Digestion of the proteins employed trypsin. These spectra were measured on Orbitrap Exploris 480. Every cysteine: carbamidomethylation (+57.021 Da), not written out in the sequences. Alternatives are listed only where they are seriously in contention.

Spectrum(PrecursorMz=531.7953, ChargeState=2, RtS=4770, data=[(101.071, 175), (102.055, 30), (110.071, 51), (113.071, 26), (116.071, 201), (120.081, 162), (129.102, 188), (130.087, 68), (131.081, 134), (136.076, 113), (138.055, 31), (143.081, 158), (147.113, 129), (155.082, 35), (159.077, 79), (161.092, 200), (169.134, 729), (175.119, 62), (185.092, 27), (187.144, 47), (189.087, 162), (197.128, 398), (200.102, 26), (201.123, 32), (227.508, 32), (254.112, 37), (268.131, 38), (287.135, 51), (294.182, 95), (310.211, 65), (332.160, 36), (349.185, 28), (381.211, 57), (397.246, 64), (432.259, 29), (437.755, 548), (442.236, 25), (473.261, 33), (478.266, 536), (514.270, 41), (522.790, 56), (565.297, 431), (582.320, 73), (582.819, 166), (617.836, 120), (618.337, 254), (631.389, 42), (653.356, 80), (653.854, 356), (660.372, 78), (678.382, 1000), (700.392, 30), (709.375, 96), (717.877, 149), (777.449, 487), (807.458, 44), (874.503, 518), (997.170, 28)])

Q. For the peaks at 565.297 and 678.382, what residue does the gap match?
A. A gap of 113.085 fits leucine or isoleucine (L/I), residue mass 113.084.

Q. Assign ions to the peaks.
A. 147.113 y1 +K, 294.182 y2 +F, 381.211 y3 +S, 478.266 y4 +P, 565.297 y5 +S, 678.382 y6 +L, 777.449 y7 +V, 874.503 y8 +P, 437.755 y8(2+), 189.087 b2 +ST, 129.102 y1-H2O, 130.087 y1-NH3, 660.372 y6-H2O, 268.131 b3-H2O, 161.092 a2, 522.790 p-H2O(2+), 169.134 PV-CO internal, 185.092 SP internal, 197.128 PV internal, 201.123 LS internal, 310.211 PVL internal, 332.160 PSF internal, 397.246 PVLS internal, 120.081 imm(F)

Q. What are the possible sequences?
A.
1) STPVLSPSFK (prob. 0.99)

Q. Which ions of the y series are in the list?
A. y1, y2, y3, y4, y5, y6, y7 and y8.

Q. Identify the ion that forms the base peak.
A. The m/z 678.382 peak is y6, meaning the last 6 residues (LSPSFK), charge 1+.

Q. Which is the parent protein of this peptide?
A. Altered inheritance of mitochondria protein 19, mitochondrial (AIM19, P40502), residues 40 to 49.